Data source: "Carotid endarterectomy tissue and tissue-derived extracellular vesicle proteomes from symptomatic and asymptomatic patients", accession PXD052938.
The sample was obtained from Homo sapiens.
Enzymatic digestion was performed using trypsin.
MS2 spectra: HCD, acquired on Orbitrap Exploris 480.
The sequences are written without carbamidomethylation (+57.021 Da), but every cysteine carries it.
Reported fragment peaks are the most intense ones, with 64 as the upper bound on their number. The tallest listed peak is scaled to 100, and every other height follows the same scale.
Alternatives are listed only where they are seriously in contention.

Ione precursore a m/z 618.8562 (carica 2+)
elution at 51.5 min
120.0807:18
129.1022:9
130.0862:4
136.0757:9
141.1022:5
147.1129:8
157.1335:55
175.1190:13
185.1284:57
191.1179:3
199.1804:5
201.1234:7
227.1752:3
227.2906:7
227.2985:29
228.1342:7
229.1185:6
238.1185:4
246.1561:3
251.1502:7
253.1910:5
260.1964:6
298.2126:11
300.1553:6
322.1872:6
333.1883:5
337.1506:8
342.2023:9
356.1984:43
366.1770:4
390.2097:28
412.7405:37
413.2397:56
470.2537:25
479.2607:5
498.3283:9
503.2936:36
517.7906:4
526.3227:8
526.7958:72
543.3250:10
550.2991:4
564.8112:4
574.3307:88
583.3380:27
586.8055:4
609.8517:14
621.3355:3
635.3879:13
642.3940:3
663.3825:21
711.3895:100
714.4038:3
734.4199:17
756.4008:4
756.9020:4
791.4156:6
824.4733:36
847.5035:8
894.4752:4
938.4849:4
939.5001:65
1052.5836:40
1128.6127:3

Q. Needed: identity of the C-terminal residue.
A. Arginine, written R.

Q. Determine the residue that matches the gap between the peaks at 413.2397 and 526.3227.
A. Gap of 113.0830 observed, consistent with residue mass 113.0841 for leucine or isoleucine (L/I).

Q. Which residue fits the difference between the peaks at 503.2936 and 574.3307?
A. The spacing comes out at 71.0371. That corresponds to alanine (A), residue mass 71.0371.

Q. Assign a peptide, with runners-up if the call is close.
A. {"ALLDLHALGSAR": 0.99}

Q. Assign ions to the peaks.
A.
m/z 711.3895: y7
m/z 574.3307: y6
m/z 526.7958: y10++
m/z 939.5001: y9
m/z 185.1284: b2
m/z 413.2397: b4
m/z 157.1335: a2
m/z 356.1984: y7++
m/z 1052.5836: y10
m/z 412.7405: y8++
m/z 503.2936: y5
m/z 824.4733: y8
m/z 390.2097: y4
m/z 583.3380: y11++
m/z 470.2537: y9++
m/z 663.3825: b6
m/z 734.4199: b7
m/z 609.8517: prec-H2O++
m/z 635.3879: a6
m/z 175.1190: y1
m/z 298.2126: b3
m/z 342.2023: LLD internal
m/z 498.3283: a5
m/z 847.5035: b8
m/z 526.3227: b5
m/z 251.1502: LH internal
m/z 201.1234: LD-CO internal
m/z 322.1872: LHA internal
m/z 229.1185: LD internal
m/z 333.1883: y3
m/z 199.1804: LL-CO internal
m/z 479.2607: LDLH internal
m/z 366.1770: DLH internal
m/z 517.7906: y10-H2O++
m/z 246.1561: y2
m/z 227.1752: LL internal

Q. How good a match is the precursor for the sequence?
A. With a calculated m/z of 618.8566, the error comes to -0.6 ppm.

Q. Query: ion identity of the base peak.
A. The signal at m/z 711.3895 is annotated y7: the last 7 residues (HALGSAR), charge 1+.

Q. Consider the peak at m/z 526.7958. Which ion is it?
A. Assignment for m/z 526.7958: y10++, i.e. the last 10 residues (LDLHALGSAR), charge 2+.